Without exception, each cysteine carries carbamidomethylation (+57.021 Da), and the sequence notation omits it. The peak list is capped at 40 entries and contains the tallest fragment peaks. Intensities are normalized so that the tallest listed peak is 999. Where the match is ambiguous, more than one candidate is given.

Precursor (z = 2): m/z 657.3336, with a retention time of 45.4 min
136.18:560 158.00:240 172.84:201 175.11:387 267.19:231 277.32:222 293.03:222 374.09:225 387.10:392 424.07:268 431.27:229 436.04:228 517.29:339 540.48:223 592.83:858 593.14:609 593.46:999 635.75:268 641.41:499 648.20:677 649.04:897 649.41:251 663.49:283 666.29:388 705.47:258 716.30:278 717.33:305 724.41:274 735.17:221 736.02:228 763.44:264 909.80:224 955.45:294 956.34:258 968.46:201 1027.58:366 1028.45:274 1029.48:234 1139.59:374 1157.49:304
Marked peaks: 136.18 [imm. Y]; 158.00 [y1-NH3]; 175.11 [y1]; 431.27 [b3-H2O]; 517.29 [y5]; 592.83 [y10++]; 648.20 [parent-H2O++]; 955.45 [b8]; 1139.59 [b10]
Suggested sequence: ERYQGYTGALR
Confidence: 0.99
Other candidates: none
Chemical formula: C57H88N18O18
Calculated mass: 1312.6524 Da
Precursor error: +0.2 ppm
Cleavages seen: 4 of 10
Residues the ladder does not order: R2-Y6, T7-G8, A9-L10

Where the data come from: The sample under study is from Mus musculus. Enzyme used for proteolysis: trypsin. The fragment scans are low resolution (about ±0.5 m/z).